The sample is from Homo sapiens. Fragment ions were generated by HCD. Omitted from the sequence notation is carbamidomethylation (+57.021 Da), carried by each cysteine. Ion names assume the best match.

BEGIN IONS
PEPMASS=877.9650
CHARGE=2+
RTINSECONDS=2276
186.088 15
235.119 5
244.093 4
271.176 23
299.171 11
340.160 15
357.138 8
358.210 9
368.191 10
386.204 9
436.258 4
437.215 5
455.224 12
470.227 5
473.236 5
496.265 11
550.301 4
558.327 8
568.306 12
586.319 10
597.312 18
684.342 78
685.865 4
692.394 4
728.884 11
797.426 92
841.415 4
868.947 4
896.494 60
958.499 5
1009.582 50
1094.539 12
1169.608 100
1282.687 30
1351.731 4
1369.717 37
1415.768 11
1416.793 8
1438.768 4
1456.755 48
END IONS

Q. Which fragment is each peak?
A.
ion	m/z
b3	186.088
internal PH	235.119
a4	271.176
b4	299.171
y3	340.160
a5	358.210
b5-H2O	368.191
b5	386.204
b6-H2O	455.224
b6	473.236
y4	496.265
a7	558.327
b7-H2O	568.306
b7	586.319
y5	597.312
y6	684.342
y13^2	728.884
y7	797.426
b9-H2O	841.415
p-H2O^2	868.947
y8	896.494
b10	958.499
y9	1009.582
y10	1169.608
y11	1282.687
y12-H2O	1351.731
y12	1369.717
b14	1415.768
y13	1456.755

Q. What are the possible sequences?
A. GAGLSSLCLVLSTRPHS
P(correct): 0.99

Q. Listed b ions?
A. b3, b4, b5, b6, b7, b10 and b14.